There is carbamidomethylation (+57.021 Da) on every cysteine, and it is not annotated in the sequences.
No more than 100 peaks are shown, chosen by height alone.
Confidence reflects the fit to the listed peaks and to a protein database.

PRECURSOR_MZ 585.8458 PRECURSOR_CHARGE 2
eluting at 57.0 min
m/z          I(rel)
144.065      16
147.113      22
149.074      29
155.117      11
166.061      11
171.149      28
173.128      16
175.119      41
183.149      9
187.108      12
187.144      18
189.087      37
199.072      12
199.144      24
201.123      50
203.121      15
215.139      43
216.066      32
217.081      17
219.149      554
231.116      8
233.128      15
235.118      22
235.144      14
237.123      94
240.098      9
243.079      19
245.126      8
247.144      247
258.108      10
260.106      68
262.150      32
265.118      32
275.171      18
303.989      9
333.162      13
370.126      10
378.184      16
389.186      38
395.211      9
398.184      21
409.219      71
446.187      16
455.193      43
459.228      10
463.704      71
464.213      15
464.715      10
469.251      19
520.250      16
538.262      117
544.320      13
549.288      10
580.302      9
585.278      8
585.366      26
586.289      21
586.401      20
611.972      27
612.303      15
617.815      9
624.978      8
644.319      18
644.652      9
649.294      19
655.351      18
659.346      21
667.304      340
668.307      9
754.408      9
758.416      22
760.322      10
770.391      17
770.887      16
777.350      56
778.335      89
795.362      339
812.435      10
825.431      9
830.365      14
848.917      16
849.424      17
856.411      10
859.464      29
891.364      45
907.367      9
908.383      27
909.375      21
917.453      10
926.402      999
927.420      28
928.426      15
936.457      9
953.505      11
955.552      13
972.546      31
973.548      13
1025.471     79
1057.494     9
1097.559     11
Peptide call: VVLTVDGNVVR
Reliability: fairly confident
Competing matches: -
PTMs: none
Theoretical neutral mass: 1169.6768 Da
Explained intensity: 5%
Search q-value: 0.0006
Protein's organism: Bos taurus
Measured neutral mass: 1169.677 Da
Explained peaks:
y1 175.12
y5 544.32
y6 659.35
y7 758.42
y8 859.46
y9 972.55
b2 199.14
a2 171.15
y9 isotope 973.55
Probable co-eluting peptide: FVMQEEFSR (2+), giving b2 247.14, y2 262.15, b3 378.18, y3 409.22, y4 538.26, y5 667.30, y6 795.36, y7 926.40, y8 1025.47

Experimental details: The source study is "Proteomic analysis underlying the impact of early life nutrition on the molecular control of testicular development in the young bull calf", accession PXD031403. The sample derives from Bos taurus. Sample details: material: testes parenchyma. Protease: trypsin. Spectra were recorded on Q Exactive using HCD fragmentation.